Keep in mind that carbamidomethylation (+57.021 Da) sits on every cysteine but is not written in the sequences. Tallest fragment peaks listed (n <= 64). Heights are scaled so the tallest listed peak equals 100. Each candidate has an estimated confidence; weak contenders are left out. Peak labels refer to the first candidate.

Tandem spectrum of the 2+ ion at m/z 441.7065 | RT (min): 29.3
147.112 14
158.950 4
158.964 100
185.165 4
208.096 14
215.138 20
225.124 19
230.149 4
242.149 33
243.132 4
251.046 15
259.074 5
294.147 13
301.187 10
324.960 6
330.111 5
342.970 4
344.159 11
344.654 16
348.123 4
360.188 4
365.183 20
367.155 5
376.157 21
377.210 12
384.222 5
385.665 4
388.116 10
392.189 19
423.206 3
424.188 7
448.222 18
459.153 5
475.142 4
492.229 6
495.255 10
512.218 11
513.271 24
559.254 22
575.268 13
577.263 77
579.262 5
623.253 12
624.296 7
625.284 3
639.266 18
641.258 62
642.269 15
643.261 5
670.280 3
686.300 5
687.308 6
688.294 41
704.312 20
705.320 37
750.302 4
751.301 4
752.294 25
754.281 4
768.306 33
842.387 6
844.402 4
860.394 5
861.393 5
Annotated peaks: 147.112: y(1); 225.124: b(2)-NH3; 230.149: y(2)-CH4SO; 242.149: b(2); 294.147: y(2); 301.187: y(3)-CH4SO; 330.111: EM(ox)A-H2O internal; 348.123: EM(ox)A internal; 365.183: y(3); 376.157: y(6)-H2O^2; 448.222: y(4)-CH4SO; 512.218: y(4); 577.263: y(5)-CH4SO; 623.253: y(5)-H2O; 641.258: y(5); 705.320: y(6)-CH4SO; 751.301: y(6)-H2O; 752.294: y(6)-NH3
Proposed peptide: LQEM(ox)AM(ox)K
Estimated confidence: very high
Mods: oxidation on M4 and oxidation on M6
Molecular formula: C35H63N9O13S2
Share of listed intensity explained: 42%
Bond coverage: 5 of 6
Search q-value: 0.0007

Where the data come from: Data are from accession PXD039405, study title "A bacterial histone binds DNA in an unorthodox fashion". Sample conditions: organism: Bdellovibrio bacteriovorus; material: cells; extract: whole cell extract; method: Q Exactive, HCD, 120 min gradient. Cleaved with trypsin. Acquired with HCD fragmentation.